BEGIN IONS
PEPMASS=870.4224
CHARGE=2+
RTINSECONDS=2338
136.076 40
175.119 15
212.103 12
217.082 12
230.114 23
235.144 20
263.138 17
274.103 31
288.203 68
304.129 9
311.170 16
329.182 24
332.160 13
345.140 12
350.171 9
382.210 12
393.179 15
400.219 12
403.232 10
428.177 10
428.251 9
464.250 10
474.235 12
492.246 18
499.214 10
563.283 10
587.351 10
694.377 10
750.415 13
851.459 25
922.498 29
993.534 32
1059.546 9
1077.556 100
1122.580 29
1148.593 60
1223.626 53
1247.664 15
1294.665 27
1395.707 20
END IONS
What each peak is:
y1: 175.119
y2: 288.203
y3: 403.232
y5: 587.351
y6: 750.415
y7: 851.459
y8: 922.498
y9: 993.534
y10: 1122.580
y11: 1223.626
y12: 1294.665
y13: 1395.707
b2: 217.082
b3: 274.103
b4: 345.140
b5-H2O: 428.177
b6-H2O: 499.214
internal-GAT-H2O: 212.103
internal-GAT: 230.114
imm. Y: 136.076
ID: SEGATATEAATYAIDIR
Assignment confidence: 0.99
Mods: none
Chemical formula: C73H118N20O29
Calculated monoisotopic mass: 1738.8374 Da
Precursor error: -4.1 ppm
Share of listed intensity explained: 55%
From protein: Lipoprotein (MXAN_0026, Q1DGB4)
Stretches of unproven order: S1-E2, A13-I14
Probably mixed in: VYSAAVAPGTQFTGELK, charge 2, m/z 869.95; its peaks: b2 263.138, b3 350.171, b5 492.246, y6 694.377, y10 1077.556, y11 1148.593, y12 1247.664

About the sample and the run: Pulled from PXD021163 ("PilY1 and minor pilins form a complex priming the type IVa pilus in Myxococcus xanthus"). The sample material stems from Myxococcus xanthus DK 1622. Sample conditions: strain: DK1622 derivative. Digestion: trypsin. The mass spectrometer used for acquisition was Q Exactive.